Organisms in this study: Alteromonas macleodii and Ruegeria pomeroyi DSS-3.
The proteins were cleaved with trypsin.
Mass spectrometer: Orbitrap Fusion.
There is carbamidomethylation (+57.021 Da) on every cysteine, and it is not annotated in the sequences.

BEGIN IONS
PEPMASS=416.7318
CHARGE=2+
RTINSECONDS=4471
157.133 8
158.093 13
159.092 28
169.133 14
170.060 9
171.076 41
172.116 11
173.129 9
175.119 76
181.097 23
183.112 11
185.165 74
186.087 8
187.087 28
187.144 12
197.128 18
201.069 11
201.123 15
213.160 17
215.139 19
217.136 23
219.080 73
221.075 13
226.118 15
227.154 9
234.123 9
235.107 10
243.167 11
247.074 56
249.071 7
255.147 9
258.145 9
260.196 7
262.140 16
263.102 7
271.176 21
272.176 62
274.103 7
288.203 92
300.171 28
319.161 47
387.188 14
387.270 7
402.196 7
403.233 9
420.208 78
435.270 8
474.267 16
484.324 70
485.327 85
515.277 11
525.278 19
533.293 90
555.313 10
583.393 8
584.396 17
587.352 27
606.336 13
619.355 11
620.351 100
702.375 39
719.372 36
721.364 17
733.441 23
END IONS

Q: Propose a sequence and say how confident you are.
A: LWLTGDK
Est. probability: 0.98

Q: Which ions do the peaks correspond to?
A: 262.140 y2 | 319.161 y3 | 420.208 y4 | 533.293 y5 | 719.372 y6 | 300.171 b2 | 402.196 y4-H2O | 515.277 y5-H2O | 258.145 y5-H2O(2+) | 272.176 a2 | 274.103 int TGD | 387.188 int LTGD | 159.092 immonium W

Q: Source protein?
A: Strictosidine synthase family protein (SPO3026, Q5LP26, Ruegeria pomeroyi), residues 266 to 272.

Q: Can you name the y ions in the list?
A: y2, y3, y4, y5 and y6.

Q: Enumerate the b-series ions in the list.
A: b2.